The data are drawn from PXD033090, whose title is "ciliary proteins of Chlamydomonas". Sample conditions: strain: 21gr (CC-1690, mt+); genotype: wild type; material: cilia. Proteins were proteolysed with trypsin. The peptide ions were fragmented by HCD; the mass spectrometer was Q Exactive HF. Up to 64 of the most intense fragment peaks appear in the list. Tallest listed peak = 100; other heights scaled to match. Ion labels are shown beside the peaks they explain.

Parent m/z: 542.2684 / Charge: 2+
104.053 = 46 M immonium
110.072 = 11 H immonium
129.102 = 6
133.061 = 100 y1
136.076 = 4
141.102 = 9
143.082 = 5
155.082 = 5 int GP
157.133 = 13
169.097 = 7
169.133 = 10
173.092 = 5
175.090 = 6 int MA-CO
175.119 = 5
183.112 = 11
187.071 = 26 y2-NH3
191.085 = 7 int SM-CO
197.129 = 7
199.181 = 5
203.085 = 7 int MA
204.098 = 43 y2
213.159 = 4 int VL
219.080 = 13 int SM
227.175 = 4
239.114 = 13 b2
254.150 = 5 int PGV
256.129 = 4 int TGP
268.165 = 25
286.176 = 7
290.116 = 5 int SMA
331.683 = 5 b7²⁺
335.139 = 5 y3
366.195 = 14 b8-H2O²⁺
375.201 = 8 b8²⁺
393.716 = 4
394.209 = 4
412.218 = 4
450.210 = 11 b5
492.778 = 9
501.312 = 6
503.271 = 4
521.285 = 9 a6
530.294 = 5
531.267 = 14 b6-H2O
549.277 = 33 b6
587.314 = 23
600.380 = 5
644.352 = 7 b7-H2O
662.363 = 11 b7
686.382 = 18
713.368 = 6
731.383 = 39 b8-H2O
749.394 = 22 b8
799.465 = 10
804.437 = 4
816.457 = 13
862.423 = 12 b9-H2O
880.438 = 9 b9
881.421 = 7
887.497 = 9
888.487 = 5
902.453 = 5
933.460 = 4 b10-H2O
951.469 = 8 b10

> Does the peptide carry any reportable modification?
Nope.

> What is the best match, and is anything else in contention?
1. HTGPGVLSMAN (confident, 99%)

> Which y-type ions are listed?
y1, y2 and y3.

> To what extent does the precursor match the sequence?
Compared with the calculated m/z (542.2662), the error amounts to +4.0 ppm.

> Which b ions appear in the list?
b2, b5, b6, b7, b8, b9 and b10.